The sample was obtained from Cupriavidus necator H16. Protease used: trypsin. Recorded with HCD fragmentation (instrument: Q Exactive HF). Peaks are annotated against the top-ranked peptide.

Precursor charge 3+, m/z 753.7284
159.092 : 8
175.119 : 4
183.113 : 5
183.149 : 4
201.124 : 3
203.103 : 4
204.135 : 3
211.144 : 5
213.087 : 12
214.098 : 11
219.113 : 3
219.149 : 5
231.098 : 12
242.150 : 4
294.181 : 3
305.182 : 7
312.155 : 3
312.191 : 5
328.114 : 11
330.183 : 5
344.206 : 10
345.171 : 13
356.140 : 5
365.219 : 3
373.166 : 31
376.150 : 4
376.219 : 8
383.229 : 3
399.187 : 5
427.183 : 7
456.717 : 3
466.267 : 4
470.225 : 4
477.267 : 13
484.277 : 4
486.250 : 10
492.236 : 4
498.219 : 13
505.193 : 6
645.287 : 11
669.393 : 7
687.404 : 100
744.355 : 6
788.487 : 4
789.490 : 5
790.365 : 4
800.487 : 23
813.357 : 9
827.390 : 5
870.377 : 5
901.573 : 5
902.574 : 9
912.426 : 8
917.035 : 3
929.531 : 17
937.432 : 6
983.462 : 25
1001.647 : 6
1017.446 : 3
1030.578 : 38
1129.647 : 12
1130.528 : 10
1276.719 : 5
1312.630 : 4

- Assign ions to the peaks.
  Imm-W	159.092
int. VT-H2O	183.113
int. IP-CO	183.149
int. VT	201.124
int. TE-CO	203.103
y2	204.135
int. IP	211.144
int. PD	213.087
int. AF	219.113
int. TE	231.098
int. PLT-H2O	294.181
y3	305.182
int. PLT	312.191
int. PDD	328.114
y7++	344.206
a2	345.171
b2	373.166
y4	376.219
int. PLTA	383.229
int. PDDV	427.183
y5	477.267
int. PLTAT	484.277
b3	486.250
int. PDDVA	498.219
int. PDDVAF	645.287
y7-H2O	669.393
y7	687.404
y8	800.487
b6	813.357
b7	912.426
y9	929.531
b8	983.462
y10	1030.578
y11	1129.647
b9	1130.528
y12	1276.719
b11-H2O	1312.630

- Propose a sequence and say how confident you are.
  WWIPDDVAFVTEIPLTATGK [99%]

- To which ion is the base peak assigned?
  The m/z 687.404 peak is y7, meaning the last 7 residues (PLTATGK), charge 1+.

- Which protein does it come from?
  Acyl-CoA synthetase (AMP-forming)/AMP-acid ligase II (H16_A1519, Q0KBH0), residues 504 to 523.

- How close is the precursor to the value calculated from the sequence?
  Expected m/z 753.7281; deviation +0.5 ppm.

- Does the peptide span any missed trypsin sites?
  None were missed.